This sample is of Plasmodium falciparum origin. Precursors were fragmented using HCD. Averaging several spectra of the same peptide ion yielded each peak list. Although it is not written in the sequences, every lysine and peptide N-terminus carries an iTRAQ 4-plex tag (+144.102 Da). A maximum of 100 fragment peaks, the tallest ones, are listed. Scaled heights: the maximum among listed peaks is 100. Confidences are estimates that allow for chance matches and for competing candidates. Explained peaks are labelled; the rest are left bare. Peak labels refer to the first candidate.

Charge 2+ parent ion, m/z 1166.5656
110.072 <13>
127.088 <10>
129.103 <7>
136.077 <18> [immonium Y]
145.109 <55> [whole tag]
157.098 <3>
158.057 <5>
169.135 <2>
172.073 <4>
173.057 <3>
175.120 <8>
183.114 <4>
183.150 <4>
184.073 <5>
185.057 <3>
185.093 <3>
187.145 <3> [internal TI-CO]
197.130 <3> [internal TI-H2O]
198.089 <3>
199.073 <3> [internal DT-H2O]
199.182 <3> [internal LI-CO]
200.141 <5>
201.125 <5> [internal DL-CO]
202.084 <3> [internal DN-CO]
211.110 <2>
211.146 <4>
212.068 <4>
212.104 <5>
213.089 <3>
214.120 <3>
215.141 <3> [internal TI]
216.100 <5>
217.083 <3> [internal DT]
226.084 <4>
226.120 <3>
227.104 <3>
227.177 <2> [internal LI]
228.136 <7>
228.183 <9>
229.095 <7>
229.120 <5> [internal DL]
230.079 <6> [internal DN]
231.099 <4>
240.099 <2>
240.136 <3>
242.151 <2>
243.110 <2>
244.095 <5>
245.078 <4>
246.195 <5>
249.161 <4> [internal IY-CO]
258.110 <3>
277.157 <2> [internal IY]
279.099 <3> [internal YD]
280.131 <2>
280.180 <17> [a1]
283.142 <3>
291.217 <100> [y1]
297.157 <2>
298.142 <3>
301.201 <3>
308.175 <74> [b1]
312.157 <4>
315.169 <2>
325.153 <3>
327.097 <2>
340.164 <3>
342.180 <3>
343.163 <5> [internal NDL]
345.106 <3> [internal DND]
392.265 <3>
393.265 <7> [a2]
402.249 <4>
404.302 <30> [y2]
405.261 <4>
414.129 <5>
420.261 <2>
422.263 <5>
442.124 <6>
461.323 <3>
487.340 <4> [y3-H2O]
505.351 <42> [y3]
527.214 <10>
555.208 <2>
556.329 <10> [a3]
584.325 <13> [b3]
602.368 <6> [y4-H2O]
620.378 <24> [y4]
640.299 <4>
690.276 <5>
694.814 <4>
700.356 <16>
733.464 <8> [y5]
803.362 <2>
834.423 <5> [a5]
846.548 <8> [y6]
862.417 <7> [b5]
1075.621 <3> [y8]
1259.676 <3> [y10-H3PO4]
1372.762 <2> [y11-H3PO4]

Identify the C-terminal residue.
Lysine [K].

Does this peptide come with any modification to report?
Yes; phosphorylation on S7.

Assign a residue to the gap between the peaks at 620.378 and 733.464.
Peak-to-peak difference 113.086; matches leucine or isoleucine (L/I), residue mass 113.084.

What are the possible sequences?
- YIYDYLS[Phospho]DNDLIDTIK 99%

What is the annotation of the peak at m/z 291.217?
m/z 291.217 is y1: the last residue (K), charge 1+.

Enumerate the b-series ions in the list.
b1, b3 and b5.

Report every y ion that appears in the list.
y1, y2, y3, y4, y5, y6 and y8.